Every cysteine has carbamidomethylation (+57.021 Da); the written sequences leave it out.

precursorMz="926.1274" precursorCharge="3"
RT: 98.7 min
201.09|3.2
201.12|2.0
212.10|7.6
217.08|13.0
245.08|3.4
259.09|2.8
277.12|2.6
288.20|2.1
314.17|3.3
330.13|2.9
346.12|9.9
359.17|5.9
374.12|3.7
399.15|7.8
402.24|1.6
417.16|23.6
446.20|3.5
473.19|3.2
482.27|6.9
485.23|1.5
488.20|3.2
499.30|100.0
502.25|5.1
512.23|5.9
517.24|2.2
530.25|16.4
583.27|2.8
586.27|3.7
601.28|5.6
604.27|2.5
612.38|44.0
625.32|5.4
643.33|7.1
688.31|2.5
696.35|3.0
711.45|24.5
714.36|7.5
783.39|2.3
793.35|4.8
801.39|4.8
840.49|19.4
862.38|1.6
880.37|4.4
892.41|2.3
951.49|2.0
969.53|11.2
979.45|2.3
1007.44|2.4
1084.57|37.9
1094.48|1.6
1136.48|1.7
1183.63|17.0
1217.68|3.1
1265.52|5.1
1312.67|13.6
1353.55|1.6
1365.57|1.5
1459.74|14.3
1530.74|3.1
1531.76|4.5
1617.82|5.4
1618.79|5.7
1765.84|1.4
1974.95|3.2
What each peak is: int. EA 201.09 | int. PN 212.10 | b2 217.08 | int. DE 245.08 | int. EE 259.09 | int. FE 277.12 | y2 288.20 | int. EAI 314.17 | int. EEA 330.13 | b3 346.12 | int. PNF 359.17 | int. DEE 374.12 | b4-H2O 399.15 | y3 402.24 | b4 417.16 | int. SPNF 446.20 | int. EVDE 473.19 | y4-NH3 482.27 | y4 499.30 | a5 502.25 | b5-H2O 512.23 | int. PNFSA 517.24 | b5 530.25 | y5 612.38 | b6-H2O 625.32 | b6 643.33 | b7-H2O 696.35 | y6 711.45 | b7 714.36 | b8-H2O 783.39 | b8 801.39 | y7 840.49 | y8 969.53 | y9 1084.57 | y10 1183.63 | y11 1312.67 | y12 1459.74 | y14 1617.82
Top hit: SEEAILASPNFSAFEVDEEVLPNLR, 0.99
Mods: none
Elemental formula: C123H190N30O43
Calculated monoisotopic mass: 2775.3603 Da
Precursor mass error: +0.0 ppm
Bond coverage: 19 of 24
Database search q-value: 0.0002
Species: Sordaria macrospora
Observed mass: 2775.360 Da
Residues whose order the peaks leave open: S1-E2, P9-F11, S12-A13, L24-R25

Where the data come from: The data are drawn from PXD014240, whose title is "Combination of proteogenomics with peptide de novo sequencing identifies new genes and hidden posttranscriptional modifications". The sample was taken from Sordaria macrospora. The sample: strain: R19027 (wild type); genotype: wild type; genome: PRJNA391581; material: mycelium; time: 7 days; medium: BMM liquid medium; method: trypsin digestion, pH 8. Digest: trypsin.